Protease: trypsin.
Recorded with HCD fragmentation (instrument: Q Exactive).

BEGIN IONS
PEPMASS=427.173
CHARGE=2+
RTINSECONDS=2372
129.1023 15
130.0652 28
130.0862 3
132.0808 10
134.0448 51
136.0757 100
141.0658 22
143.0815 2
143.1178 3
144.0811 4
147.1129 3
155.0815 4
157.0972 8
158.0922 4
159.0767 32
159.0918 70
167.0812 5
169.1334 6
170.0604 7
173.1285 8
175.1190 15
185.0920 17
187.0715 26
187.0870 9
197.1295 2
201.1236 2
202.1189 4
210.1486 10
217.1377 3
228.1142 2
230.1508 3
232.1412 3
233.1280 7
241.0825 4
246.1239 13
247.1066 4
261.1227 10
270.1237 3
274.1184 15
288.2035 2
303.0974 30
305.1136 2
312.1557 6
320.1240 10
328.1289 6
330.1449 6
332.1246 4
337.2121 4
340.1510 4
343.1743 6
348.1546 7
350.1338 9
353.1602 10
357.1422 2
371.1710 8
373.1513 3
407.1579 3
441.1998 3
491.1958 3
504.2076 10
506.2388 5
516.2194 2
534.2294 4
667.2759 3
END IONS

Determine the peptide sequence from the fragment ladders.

Since the precursor at m/z 427.173 has charge 2+, its neutral mass is 852.331 Da.

The y series is read from the C-terminus and starts from water plus a proton (19.018):
y1 134.0448: +115.0270 = D
y2 320.1240: +186.0792 = W
y3 407.1579: +87.0339 = S
y4 504.2076: +97.0497 = P
y5 667.2759: +163.0683 = Y
Intact peptide (MH+) less the final y ion: 186.06 = a gap that may be W, or A + D, or E + G (this step gives no order)

b ladder as read from the N-terminus, with a proton (1.007) as the base:
b ion 187.0715: +186.0642 = a gap that may be W, or A + D, or E + G (this step gives no order)
b ion 350.1338: +163.0623 = Y
b ion 534.2294: +184.0956 = a gap that may be P + S (this step gives no order)
Gap from the last b ion to MH+ - H2O: 301.10 = a gap that may be D + W (this step gives no order)

These steps get as far as <gap 186.0642>YPSWD, leaving the gaps open.

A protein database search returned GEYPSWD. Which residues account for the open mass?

GE weighs 186.064, for the gap of 186.0642.
The peptide's calculated mass is 852.329 Da.

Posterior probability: 0.95
Ions assigned: y1+ 134.0448, y2+ 320.1240, y3+ 407.1579, y4+ 504.2076, y5+ 667.2759, b2+ 187.0715, b3+ 350.1338, b5+ 534.2294, b3-H2O+ 332.1246, a2+ 159.0767, int PS-CO 157.0972, int PS-H2O 167.0812, int PS 185.0920, int YP-CO 233.1280, int SW-CO 246.1239, int YP 261.1227, int SW 274.1184, int YPS-H2O 330.1449, int YPS 348.1546, int PSW-H2O 353.1602, int PSW 371.1710, immonium Y 136.0757, immonium W 159.0918